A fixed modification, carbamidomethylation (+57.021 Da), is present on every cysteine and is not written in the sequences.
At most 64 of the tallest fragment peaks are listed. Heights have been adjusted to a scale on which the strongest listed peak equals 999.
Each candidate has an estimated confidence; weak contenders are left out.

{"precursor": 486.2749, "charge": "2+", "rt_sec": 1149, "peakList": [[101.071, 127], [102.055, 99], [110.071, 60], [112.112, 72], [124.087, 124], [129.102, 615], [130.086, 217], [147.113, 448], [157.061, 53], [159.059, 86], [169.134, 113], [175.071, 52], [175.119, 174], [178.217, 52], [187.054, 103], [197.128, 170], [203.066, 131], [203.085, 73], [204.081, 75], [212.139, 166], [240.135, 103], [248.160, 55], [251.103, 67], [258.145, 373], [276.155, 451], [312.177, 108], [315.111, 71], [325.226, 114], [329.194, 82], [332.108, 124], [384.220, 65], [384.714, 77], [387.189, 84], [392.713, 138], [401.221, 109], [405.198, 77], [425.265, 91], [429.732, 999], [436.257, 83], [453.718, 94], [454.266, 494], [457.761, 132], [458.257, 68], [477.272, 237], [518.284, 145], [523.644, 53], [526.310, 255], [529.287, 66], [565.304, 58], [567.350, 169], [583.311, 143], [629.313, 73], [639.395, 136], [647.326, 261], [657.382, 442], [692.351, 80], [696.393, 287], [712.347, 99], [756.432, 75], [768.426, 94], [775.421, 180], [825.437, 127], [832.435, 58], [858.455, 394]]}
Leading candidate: (+26.02)-IGKEIEEK
Probability correct: 25%
Next best: none
Precursor neutral mass: 970.535 Da
Peak annotations:
147.113: y1 +K
276.155: y2 +E
405.198: y3 +E
518.284: y4 +I
647.326: y5 +E
775.421: y6 +K
832.435: y7 +G
197.128: b2 +(+26.02)-IG
325.226: b3 +K
454.266: b4 +E
567.350: b5 +I
696.393: b6 +E
825.437: b7 +E
129.102: y1-H2O
130.086: y1-NH3
258.145: y2-H2O
387.189: y3-H2O
629.313: y5-H2O
436.257: b4-H2O
112.112: a1
169.134: a2
477.272: precursor-H2O(2+)
102.055: immonium E

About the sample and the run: Sample conditions: run type: standard; material: synthetic tryptic peptide pool. Measured on Orbitrap Fusion ETD (HCD). The sample consists of synthetic peptides.